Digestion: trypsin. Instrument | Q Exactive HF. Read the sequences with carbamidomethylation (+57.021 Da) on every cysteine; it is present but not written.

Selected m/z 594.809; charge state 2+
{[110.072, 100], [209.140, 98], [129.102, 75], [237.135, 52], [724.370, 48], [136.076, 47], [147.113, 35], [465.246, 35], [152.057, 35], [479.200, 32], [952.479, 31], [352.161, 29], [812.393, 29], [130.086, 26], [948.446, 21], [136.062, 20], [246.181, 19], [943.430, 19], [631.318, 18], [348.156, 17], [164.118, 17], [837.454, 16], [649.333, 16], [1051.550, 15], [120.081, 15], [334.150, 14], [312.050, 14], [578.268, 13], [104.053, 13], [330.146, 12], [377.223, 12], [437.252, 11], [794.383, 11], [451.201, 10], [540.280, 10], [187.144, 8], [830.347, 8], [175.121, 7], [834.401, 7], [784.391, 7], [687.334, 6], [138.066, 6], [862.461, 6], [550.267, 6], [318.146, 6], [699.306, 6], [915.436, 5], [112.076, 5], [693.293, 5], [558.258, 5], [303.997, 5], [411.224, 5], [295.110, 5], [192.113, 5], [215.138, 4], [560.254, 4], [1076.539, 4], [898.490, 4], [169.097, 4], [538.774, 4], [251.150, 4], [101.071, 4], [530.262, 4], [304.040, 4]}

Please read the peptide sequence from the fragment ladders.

The precursor at m/z 594.809 with charge 2+ has a neutral mass of 1187.603 Da.

Starting from water plus a proton (19.018), the y series reads from the C-terminus:
y1 147.113: +128.095 = K
y2 246.181: +99.068 = V
y3 377.223: +131.042 = M
y4 540.280: +163.057 = Y
y6 724.370: +184.090 = a gap that could be P + S
y7 837.454: +113.084 = L/I
y8 952.479: +115.025 = D
y9 1051.550: +99.071 = V
Between the last y ion and the whole peptide (MH+): 137.06 = H

b series, read from the N-terminus, starting from a proton (1.007):
b2 237.135: +236.128 = a gap that could be H + V
b3 352.161: +115.026 = D
b4 465.246: +113.085 = L/I
b6 649.333: +184.087 = a gap that could be P + S
b7 812.393: +163.060 = Y
b8 943.430: +131.037 = M
(MH+ - H2O) less the final b ion: 227.17 = a gap that could be K + V

Partial sequence: HVDL[184.087]YMVK. Mass does not tell L from I, so L stands for either.

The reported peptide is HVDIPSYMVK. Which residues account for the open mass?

PS accounts for the 184.087 gap (calc. 184.085).
Peptide mass: 1187.601 Da (calculated).

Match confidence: very strong
Fragment matches: 104.053 -> M immonium, 110.072 -> H immonium, 129.102 -> y1-H2O, 130.086 -> y1-NH3, 136.076 -> Y immonium, 147.113 -> y1, 209.140 -> a2, 237.135 -> b2, 246.181 -> y2, 295.110 -> int YM, 330.146 -> int PSY-H2O, 334.150 -> b3-H2O, 348.156 -> int PSY, 352.161 -> b3, 377.223 -> y3, 437.252 -> a4, 465.246 -> b4, 540.280 -> y4, 578.268 -> int PSYMV, 631.318 -> b6-H2O, 649.333 -> b6, 724.370 -> y6, 794.383 -> b7-H2O, 812.393 -> b7, 837.454 -> y7, 915.436 -> a8, 943.430 -> b8, 952.479 -> y8, 1051.550 -> y9